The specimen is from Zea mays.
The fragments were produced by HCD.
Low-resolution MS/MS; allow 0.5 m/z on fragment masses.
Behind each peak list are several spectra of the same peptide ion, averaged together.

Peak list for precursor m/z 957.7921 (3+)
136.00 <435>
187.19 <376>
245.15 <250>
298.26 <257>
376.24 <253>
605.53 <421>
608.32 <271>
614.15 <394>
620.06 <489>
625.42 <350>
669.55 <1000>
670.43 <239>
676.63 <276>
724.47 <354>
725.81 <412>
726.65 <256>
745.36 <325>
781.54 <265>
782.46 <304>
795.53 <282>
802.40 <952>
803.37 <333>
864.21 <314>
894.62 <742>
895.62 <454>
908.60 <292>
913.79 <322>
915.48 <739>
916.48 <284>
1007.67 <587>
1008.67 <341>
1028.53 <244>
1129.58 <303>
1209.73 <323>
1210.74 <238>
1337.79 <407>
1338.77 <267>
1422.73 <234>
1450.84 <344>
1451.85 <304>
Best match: VPYAHGVGIISDQLYETILGHC(+57.02)QGED
Posterior probability: 99%
Other possibilities: none
Share of listed intensity explained: 74%; Residues the ladder does not order: V1-G6, S11-D12, Y15-E16, C22-D26
Peak assignments: 136.00 Imm-Y; 245.15 y2-H2O; 605.53 b12^2; 608.32 y5; 625.42 b6; 669.55 b13^2; 724.47 b7; 725.81 b14^2; 745.36 y6; 781.54 b8; 802.40 y7; 803.37 y7 isotope; 894.62 b9; 895.62 b9 isotope; 913.79 b25^3 or b17-H2O^2; 915.48 y8; 916.48 y8 isotope; 1007.67 b10; 1008.67 b10 isotope; 1028.53 y9; 1129.58 y10; 1209.73 b12; 1210.74 b12 isotope; 1337.79 b13; 1338.77 b13 isotope; 1450.84 b14; 1451.85 b14 isotope